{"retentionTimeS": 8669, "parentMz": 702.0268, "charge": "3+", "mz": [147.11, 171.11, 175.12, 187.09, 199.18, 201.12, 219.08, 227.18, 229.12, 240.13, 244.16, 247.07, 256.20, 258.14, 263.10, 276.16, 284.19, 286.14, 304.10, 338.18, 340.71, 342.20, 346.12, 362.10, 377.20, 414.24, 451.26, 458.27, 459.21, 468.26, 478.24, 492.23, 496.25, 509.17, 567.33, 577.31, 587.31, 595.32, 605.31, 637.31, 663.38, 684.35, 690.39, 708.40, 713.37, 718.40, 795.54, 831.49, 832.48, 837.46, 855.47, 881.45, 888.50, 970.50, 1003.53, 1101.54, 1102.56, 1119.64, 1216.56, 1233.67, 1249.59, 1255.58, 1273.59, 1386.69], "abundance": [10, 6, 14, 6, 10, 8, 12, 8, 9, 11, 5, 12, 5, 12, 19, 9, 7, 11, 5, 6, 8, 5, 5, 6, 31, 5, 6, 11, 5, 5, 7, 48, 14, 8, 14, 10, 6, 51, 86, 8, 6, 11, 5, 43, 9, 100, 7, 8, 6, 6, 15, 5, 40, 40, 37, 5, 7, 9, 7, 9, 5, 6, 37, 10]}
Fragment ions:
147.11,y1
276.16,y2
377.20,y3
492.23,y4
605.31,y5
718.40,y6
831.49,y7
888.50,y8
1003.53,y9
1249.59,y11
258.14,b3
496.25,b5
595.32,b6
708.40,b7
855.47,b8
970.50,b9
1101.54,b10
1216.56,b11
1273.59,b12
587.31,y5-H2O
240.13,b3-H2O
478.24,b5-H2O
577.31,b6-H2O
690.39,b7-H2O
837.46,b8-H2O
1255.58,b12-H2O
468.26,a5
567.33,a6
171.11,internal GL
199.18,internal LL-CO
201.12,internal SI
219.08,internal DM-CO
227.18,internal LL
229.12,internal LD
247.07,internal DM
263.10,internal FD
284.19,internal GLL
286.14,internal DGL
304.10,internal MDG
338.18,internal THV
342.20,internal LLD
346.12,internal DTE
362.10,internal DMD
451.26,internal ITHV
459.21,internal LDTE
509.17,internal FDMD
Match: GSITHVIFDMDGLLLDTEK, probability 99%
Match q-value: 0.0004 | Precursor neutral mass: 2103.059 Da

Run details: Sample origin: Arabidopsis thaliana. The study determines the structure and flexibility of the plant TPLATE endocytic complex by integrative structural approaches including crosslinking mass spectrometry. Purified TPLATE complex crosslinked with DSSO in solution, reduced, alkylated, Trypsin/LysC digested; nanoLC on 50 cm μPAC C18 column, Orbitrap Fusion Lumos data-dependent acquisition with stepped HCD. Digest: trypsin.